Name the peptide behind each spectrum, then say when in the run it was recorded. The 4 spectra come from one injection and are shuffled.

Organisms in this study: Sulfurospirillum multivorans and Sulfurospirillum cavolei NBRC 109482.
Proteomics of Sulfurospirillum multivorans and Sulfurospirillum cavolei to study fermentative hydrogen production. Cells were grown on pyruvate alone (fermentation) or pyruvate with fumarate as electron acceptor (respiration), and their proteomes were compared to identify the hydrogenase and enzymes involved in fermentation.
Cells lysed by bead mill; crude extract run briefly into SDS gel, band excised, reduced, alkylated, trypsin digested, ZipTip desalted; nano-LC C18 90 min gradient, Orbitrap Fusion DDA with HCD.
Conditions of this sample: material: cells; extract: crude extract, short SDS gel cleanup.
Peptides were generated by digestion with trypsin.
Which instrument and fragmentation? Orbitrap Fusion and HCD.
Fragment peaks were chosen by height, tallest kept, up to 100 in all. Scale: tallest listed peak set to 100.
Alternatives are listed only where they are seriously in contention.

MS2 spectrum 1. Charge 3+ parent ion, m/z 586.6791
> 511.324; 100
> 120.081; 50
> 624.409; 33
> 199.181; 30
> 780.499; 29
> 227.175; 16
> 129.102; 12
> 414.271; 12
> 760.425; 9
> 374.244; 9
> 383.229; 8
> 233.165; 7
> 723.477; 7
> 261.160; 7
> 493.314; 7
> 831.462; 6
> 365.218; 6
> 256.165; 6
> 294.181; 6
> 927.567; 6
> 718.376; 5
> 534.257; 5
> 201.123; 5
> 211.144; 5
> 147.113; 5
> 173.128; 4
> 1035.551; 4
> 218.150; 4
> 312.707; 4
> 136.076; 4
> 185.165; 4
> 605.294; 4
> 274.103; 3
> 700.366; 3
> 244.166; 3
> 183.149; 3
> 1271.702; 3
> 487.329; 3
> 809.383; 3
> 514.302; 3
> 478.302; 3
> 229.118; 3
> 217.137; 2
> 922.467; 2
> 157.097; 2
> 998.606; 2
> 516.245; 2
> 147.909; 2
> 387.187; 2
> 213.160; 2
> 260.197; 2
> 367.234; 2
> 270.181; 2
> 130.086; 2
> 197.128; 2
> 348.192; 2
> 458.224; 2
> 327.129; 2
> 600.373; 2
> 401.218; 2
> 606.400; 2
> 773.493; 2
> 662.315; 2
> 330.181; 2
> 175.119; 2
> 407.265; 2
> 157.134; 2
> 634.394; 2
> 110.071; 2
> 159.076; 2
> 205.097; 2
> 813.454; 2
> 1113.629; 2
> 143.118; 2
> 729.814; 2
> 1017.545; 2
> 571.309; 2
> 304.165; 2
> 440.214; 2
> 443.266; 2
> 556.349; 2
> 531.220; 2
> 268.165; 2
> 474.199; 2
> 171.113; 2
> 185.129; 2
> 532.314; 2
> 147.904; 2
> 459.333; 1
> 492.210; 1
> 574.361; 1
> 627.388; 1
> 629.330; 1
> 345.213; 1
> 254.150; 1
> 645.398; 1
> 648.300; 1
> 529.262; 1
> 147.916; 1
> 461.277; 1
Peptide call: IIFLSADAFGVLPPVAK
Assignment confidence: high, 99%
Fragment assignments: y1 (147.113), y2 (218.150), y4 (414.271), y5 (511.324), y5^2 (256.165), y6 (624.409), y6^2 (312.707), y7 (723.477), y8 (780.499), y9 (927.567), y10 (998.606), y11 (1113.629), y13 (1271.702), b2 (227.175), b3 (374.244), b4 (487.329), b5 (574.361), b6 (645.398), b7 (760.425), b8 (831.462), b10 (1035.551), y1-H2O (129.102), y1-NH3 (130.086), y2-NH3 (201.123), b5-H2O (556.349), b6-H2O (627.388), b8-H2O (813.454), b10-H2O (1017.545), a2 (199.181), a4 (459.333), internal VA-CO (143.118), internal GV (157.097), internal SA (159.076), internal VA (171.113), internal LP-CO (183.149), internal VL-CO (185.165), internal PV (197.128), internal FG (205.097), internal LP (211.144), internal VL (213.160), internal IF-CO (233.165), internal IF (261.160), internal PVA (268.165), internal GVL (270.181), internal SAD (274.103), internal PPV (294.181), internal FGV (304.165), internal FLS-H2O (330.181), internal FLS (348.192), internal PPVA (365.218), internal GVLP (367.234), internal LSAD (387.187), internal VLPP (407.265), internal IFLS (461.277), F immonium (120.081)
Recorded at 84.8 min

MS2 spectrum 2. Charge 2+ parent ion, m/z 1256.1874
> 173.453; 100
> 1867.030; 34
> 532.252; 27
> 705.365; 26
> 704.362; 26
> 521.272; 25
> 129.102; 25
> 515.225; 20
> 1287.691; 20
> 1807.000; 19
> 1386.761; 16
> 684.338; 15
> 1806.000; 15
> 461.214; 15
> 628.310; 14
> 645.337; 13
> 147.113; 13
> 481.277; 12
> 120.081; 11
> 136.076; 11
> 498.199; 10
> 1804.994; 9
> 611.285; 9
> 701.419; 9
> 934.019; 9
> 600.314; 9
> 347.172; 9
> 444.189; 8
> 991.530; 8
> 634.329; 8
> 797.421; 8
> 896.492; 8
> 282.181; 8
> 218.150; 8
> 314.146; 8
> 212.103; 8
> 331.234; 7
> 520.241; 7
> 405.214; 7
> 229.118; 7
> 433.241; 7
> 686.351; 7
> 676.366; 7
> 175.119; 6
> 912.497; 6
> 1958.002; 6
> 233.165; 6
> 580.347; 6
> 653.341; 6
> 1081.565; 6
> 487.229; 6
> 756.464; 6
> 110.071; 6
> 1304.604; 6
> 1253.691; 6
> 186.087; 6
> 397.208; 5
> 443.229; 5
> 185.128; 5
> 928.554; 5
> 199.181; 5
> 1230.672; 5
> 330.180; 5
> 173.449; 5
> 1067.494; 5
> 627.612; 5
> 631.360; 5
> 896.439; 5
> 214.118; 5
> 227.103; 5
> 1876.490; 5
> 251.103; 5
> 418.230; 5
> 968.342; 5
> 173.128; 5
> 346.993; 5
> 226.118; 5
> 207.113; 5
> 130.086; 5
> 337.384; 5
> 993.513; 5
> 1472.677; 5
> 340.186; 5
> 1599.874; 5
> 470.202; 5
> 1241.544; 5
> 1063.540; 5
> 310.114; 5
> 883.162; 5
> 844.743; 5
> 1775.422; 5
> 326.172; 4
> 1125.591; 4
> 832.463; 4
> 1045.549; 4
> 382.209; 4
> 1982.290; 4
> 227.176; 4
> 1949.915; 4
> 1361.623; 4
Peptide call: ANQFAIPAVNVVGTNSINAVLEAAK
Assignment confidence: high, 99%
Fragment assignments: y1 (147.113), y2 (218.150), y4 (418.230), y7 (701.419), y9 (928.554), y12 (1230.672), y13 (1287.691), y14 (1386.761), y16 (1599.874), y19 (1867.030), y19^2 (934.019), b2 (186.087), b3 (314.146), b4 (461.214), b5 (532.252), b6 (645.337), b9 (912.497), y1-H2O (129.102), y1-NH3 (130.086), b4-NH3 (444.189), b5-NH3 (515.225), b6-NH3 (628.310), internal AIP (282.181), internal QFA (347.172), internal PAVN (382.209), internal PAVNV (481.277), internal PAVNVV (580.347), F immonium (120.081)
Recorded at 84.8 min

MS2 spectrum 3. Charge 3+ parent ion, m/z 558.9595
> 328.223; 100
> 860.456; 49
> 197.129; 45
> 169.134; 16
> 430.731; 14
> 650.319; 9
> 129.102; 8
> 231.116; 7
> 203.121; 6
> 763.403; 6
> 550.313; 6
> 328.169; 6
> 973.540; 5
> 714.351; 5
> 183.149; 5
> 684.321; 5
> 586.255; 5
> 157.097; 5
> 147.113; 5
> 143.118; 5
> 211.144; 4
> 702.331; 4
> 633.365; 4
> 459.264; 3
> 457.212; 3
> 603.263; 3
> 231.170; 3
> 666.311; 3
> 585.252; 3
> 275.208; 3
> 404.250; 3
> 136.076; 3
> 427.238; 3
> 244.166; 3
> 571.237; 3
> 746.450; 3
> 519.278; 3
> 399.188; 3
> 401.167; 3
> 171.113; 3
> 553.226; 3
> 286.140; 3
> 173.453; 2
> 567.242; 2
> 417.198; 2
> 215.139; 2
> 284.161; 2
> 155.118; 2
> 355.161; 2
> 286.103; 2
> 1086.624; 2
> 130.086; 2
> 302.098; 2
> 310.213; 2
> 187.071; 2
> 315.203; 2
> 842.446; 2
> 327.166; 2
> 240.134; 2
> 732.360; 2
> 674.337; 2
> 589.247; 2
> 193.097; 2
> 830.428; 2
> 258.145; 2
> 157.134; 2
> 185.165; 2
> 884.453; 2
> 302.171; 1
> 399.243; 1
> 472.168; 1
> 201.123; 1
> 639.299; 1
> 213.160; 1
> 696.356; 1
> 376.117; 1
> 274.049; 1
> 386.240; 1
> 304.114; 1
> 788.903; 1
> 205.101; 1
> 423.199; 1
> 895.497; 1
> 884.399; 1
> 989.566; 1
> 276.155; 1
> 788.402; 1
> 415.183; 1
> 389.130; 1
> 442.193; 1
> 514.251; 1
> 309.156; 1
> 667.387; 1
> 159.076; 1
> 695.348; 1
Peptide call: VGEDSTLIPLMDEKK
Assignment confidence: high, 99%
Fragment assignments: y1 (147.113), y2 (275.208), y3 (404.250), y4 (519.278), y5 (650.319), y6 (763.403), y7 (860.456), y7^2 (430.731), y8 (973.540), y9 (1086.624), y14^2 (788.402), b2 (157.097), b3 (286.140), b4 (401.167), b6 (589.247), b7 (702.331), y1-NH3 (130.086), y3-H2O (386.240), y7-H2O (842.446), b6-H2O (571.237), b7-H2O (684.321), a2 (129.102), a3 (258.145), a7 (674.337), internal STL-H2O (284.161), internal DST-H2O (286.103), internal GED (302.098), internal STL (302.171), internal DST (304.114), internal TLI-H2O (310.213), internal TLI (328.223), internal MDE (376.117), internal GEDS (389.130), internal DSTL (417.198), internal PLMD (457.212), internal PLMDE (586.255), internal PLMDEK (714.351), y14^2+i (788.903)
Recorded at 50.1 min

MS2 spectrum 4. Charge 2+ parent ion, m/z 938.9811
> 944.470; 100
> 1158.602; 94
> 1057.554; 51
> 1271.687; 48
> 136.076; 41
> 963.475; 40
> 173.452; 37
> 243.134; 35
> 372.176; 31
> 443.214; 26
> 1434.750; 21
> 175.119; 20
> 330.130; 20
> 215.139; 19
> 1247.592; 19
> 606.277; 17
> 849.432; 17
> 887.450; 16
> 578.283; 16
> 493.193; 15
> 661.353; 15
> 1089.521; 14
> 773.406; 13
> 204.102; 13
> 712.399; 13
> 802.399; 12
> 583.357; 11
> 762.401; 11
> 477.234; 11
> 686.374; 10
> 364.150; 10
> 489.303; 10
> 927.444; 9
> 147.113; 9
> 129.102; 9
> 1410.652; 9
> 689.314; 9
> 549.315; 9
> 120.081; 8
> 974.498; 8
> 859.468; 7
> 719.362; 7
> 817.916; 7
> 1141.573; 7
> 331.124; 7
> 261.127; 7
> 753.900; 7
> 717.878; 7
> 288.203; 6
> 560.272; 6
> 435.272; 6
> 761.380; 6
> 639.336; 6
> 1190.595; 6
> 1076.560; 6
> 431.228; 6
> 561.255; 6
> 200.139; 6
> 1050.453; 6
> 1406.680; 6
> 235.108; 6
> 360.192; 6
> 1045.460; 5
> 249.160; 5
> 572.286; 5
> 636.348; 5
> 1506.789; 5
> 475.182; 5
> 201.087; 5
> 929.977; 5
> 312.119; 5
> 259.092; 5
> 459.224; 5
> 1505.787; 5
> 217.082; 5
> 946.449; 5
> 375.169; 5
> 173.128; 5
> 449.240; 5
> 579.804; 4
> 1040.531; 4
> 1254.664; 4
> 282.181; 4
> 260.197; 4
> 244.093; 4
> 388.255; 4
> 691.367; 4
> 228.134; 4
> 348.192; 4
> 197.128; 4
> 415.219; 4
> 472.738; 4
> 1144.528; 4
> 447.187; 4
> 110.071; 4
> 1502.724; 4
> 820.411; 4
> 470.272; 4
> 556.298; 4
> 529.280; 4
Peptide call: IEEAYLTIGNSHNFIR
Assignment confidence: high, 99%
Fragment assignments: y1 (175.119), y2 (288.203), y3 (435.272), y4 (549.315), y5 (686.374), y6 (773.406), y7 (887.450), y8 (944.470), y8^2 (472.738), y9 (1057.554), y9^2 (529.280), y10 (1158.602), y10^2 (579.804), y11 (1271.687), y11^2 (636.348), y12 (1434.750), y12^2 (717.878), y13 (1505.787), y14^2 (817.916), b2 (243.134), b3 (372.176), b4 (443.214), b5 (606.277), b6 (719.362), b7 (820.411), y8-NH3 (927.444), y9-NH3 (1040.531), y10-NH3 (1141.573), y11-NH3 (1254.664), b7-H2O (802.399), a2 (215.139), a4 (415.219), a5 (578.283), a6 (691.367), precursor-H2O^2 (929.977), internal EA (201.087), internal AY (235.108), internal EE (259.092), internal EEA-H2O (312.119), internal EEA (330.130), internal AYL (348.192), internal EAY (364.150), internal AYLT (449.240), internal EAYL (477.234), internal EEAY (493.193), H immonium (110.071), F immonium (120.081), Y immonium (136.076), y13+i (1506.789)
Probably mixed in: IREAIEFDDTGYSENINSTGDTQLK (3+), giving y1 (147.113), y2 (260.197), y3 (388.255), b4 (470.272), y4 (489.303), b5 (583.357), y6 (661.353), b6 (712.399), y7 (762.401), y8 (849.432), b7 (859.468), y9 (963.475), b8 (974.498), y10 (1076.560), b9 (1089.521), y11 (1190.595), b11 (1247.592), y13 (1406.680), b12 (1410.652)
Recorded at 53.8 min